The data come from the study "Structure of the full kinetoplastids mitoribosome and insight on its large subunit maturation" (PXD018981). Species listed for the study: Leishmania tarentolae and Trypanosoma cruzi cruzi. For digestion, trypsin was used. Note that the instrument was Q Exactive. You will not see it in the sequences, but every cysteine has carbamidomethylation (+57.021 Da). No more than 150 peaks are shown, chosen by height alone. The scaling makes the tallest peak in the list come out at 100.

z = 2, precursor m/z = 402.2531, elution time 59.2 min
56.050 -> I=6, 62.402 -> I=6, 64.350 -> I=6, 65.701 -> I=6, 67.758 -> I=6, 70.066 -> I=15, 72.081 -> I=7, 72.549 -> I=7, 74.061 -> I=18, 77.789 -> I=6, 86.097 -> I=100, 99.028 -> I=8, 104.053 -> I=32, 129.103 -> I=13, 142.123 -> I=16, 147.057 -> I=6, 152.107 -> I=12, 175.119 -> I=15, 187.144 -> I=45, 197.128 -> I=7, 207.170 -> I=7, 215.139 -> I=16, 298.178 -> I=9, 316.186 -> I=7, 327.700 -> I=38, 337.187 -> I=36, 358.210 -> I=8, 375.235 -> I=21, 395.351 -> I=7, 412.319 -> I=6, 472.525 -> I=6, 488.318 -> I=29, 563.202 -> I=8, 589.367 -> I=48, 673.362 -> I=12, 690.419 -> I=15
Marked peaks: y1 (175.119) | y3 (375.235) | y4 (488.318) | y5 (589.367) | y6 (690.419) | b2 (215.139) | b3 (316.186) | y3-NH3 (358.210) | b2-H2O (197.128) | b3-H2O (298.178) | a2 (187.144) | imm V (72.081) | imm T (74.061) | imm L/I (86.097)
Top hit: LTTLTVR
How sure: 99%
Measured neutral mass: 802.492 Da
Residues the ladder does not order: T5-V6